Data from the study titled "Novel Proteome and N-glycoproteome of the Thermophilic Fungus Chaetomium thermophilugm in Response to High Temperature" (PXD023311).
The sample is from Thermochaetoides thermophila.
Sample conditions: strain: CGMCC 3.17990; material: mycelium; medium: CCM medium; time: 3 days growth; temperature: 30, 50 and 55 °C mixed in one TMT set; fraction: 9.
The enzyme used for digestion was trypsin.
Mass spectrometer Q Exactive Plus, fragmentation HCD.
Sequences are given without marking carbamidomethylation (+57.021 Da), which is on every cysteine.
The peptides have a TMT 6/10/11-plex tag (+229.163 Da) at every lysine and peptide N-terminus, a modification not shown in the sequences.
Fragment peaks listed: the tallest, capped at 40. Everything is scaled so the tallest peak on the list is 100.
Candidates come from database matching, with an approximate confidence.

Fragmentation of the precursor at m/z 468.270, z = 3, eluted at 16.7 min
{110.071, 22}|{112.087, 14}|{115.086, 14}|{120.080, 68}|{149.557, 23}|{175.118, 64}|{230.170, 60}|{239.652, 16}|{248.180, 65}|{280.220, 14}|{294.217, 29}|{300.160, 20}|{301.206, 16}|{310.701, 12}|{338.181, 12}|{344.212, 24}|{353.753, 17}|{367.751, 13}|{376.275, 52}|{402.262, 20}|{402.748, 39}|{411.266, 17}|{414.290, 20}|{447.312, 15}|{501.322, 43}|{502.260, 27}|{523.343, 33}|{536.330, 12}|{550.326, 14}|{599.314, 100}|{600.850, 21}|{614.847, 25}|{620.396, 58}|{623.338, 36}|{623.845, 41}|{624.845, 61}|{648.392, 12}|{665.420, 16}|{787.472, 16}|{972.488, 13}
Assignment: AISFRPPTER
Confidence in the match: confident
Modified residues: only the fixed ones
Chemical formula: C60[13C]4H104N17[15N]O17
Calculated monoisotopic mass: 1401.7931 Da
Explained intensity: 51%
Bond coverage: 8 of 9
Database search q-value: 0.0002
From protein: Uncharacterized protein (CTHT_0043070, G0SAQ0)
Taxon: Chaetomium thermophilum
Peak annotations:
{110.071, 22} (?)|{112.087, 14} (imm(R-NH3))|{115.086, 14} (?)|{120.080, 68} (imm(F))|{149.557, 23} (?)|{175.118, 64} (y1)|{230.170, 60} (whole tag)|{239.652, 16} (?)|{248.180, 65} (?)|{280.220, 14} (?)|{294.217, 29} (?)|{300.160, 20} (y5(2+))|{301.206, 16} (b1)|{310.701, 12} (?)|{338.181, 12} (?)|{344.212, 24} (?)|{353.753, 17} (?)|{367.751, 13} (?)|{376.275, 52} (?)|{402.262, 20} (?)|{402.748, 39} (b5(2+))|{411.266, 17} (?)|{414.290, 20} (b2)|{447.312, 15} (?)|{501.322, 43} (b3)|{502.260, 27} (y4)|{523.343, 33} (?)|{536.330, 12} (?)|{550.326, 14} (b8(2+))|{599.314, 100} (y5)|{600.850, 21} (?)|{614.847, 25} (b9(2+))|{620.396, 58} (a4)|{623.338, 36} (?)|{623.845, 41} (?)|{624.845, 61} (?)|{648.392, 12} (b4)|{665.420, 16} (?)|{787.472, 16} (b5-NH3)|{972.488, 13} (y8-NH3)